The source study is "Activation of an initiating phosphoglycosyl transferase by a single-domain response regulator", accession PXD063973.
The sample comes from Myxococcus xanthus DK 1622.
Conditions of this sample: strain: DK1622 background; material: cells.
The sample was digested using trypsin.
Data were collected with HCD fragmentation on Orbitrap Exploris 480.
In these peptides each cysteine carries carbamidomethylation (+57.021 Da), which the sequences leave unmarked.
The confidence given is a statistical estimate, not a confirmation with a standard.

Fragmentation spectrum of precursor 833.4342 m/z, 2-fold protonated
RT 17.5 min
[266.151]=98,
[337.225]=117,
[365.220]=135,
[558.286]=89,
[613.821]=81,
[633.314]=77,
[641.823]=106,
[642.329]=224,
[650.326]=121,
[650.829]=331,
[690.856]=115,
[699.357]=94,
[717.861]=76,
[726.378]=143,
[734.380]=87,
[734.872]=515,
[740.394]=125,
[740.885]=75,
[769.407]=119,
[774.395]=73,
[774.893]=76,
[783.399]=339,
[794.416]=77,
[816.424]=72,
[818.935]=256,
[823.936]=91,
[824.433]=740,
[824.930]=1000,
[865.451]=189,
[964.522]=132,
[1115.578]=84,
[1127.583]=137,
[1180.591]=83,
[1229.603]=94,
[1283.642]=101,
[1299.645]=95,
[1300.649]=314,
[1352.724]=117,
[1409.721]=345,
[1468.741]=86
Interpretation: QKGPQYVATAVQGYR
Assignment confidence: probable
Mods: none; Elemental formula: C74H116N22O22; Share of listed intensity explained: 38%; Neutral mass: 1664.854 Da
Matched peaks: y7 (794.416), y8 (865.451), y9 (964.522), y10 (1127.583), y13 (1409.721), y14(2+) (769.407), precursor-H2O(2+) (824.433), precursor-NH3(2+) (824.930)